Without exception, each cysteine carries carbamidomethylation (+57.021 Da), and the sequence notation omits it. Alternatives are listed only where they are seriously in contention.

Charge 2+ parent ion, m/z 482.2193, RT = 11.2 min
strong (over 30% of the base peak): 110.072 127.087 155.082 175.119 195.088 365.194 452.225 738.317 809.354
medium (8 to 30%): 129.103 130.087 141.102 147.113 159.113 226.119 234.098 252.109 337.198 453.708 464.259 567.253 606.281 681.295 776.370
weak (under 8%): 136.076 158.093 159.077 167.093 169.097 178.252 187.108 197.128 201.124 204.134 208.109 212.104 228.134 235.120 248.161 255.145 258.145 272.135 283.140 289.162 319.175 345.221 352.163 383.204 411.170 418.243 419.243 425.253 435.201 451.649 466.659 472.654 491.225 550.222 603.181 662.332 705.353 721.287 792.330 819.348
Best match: GPAGNDYNR [0.99]
Explained intensity: 55%; Bonds covered: 8 of 8; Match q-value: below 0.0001; Precursor neutral mass: 962.424 Da
Assigned peaks: 809.354 y7, 738.317 y6, 127.087 a2, 155.082 b2, 452.225 y3, 175.119 y1, 567.253 y4, 681.295 y5, 453.708 y8^2, 226.119 b3, 141.102 PA-CO internal, 792.330 y7-NH3, 721.287 y6-NH3, 136.076 Imm-Y, 158.093 y1-NH3, 289.162 y2, 272.135 y2-NH3, 169.097 PA internal, 208.109 b3-H2O, 283.140 b4, 435.201 y3-NH3, 255.145 a4, 550.222 y4-NH3

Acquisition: The sample was taken from Moorella thermoacetica ATCC 39073. The sample: strain: ATCC 39073. The protease used was trypsin. Instrument = Orbitrap Fusion Lumos; fragmentation = HCD.